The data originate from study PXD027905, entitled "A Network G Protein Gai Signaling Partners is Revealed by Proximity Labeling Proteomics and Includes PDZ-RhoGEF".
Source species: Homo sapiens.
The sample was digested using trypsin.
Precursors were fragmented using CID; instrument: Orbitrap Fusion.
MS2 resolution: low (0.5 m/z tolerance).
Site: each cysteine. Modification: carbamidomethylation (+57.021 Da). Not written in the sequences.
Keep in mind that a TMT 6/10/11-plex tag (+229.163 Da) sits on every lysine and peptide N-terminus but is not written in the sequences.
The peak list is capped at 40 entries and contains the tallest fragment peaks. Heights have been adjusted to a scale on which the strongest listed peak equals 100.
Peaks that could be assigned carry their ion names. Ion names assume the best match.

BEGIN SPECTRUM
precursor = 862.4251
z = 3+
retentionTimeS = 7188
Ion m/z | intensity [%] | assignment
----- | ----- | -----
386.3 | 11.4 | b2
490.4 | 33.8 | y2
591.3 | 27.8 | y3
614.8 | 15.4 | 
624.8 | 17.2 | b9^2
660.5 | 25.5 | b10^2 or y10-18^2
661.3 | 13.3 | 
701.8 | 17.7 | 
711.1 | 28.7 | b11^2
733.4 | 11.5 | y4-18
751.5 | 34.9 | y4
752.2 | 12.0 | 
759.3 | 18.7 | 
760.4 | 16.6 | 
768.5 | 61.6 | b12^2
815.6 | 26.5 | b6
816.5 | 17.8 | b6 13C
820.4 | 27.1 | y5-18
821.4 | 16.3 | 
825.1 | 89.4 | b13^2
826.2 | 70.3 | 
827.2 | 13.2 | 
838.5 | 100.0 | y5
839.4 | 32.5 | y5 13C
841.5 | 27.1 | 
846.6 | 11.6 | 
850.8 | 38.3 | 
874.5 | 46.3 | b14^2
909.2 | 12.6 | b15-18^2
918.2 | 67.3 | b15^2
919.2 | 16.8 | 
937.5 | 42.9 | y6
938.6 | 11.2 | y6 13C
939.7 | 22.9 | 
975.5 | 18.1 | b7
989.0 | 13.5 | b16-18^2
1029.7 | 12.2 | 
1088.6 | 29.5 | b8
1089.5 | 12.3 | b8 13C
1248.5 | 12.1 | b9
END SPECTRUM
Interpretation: GVCPTACICATDIVSCTNK
How sure: 0.99
Close rivals: -
Mods: only the fixed ones
Theoretical neutral mass: 2584.2523 Da
Intensity explained: 72%
From protein: Amphoterin-induced protein 2 (AMIGO2, Q86SJ2)
Position in protein: 39-57
Precursor neutral mass: 2584.253 Da
Peptide ends: one end was not made by the enzyme